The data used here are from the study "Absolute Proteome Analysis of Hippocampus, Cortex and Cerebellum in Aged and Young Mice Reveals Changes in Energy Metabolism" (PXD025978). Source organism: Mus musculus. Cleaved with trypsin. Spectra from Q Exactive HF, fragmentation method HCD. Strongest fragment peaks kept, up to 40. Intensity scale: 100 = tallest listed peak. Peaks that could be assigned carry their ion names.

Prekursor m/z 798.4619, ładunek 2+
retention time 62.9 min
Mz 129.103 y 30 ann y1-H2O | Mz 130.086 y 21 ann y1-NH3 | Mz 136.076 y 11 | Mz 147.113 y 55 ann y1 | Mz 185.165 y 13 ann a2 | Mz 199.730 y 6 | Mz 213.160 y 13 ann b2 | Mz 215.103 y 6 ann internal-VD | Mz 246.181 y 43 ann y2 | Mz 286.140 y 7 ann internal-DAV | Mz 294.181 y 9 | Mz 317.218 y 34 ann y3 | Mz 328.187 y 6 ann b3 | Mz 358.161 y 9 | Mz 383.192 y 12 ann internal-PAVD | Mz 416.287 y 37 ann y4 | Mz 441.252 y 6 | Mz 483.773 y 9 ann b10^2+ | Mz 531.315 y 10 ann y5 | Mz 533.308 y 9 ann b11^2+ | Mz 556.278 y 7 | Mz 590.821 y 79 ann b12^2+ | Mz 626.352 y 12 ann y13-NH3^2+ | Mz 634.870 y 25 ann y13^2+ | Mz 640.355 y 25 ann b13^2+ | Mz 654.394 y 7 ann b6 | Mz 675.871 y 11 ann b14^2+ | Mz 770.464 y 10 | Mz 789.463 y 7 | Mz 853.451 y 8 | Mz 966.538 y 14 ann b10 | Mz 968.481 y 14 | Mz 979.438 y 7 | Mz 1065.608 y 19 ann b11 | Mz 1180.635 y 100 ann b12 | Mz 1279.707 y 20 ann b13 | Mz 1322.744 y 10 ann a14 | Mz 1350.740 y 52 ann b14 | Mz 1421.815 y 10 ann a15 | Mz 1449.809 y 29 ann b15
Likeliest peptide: VLDAVRGSPAVDVAVK [high]
Formula: C70H122N20O22
Calculated monoisotopic mass: 1594.9043 Da
Error: +3.1 ppm
Share of listed intensity explained: 88%
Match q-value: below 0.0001
Source protein: Transthyretin (Ttr, P07309)
Protein positions: 36-51
Precursor neutral mass: 1594.909 Da
Order taken from the database: V1-L2, A4-R6, G7-A10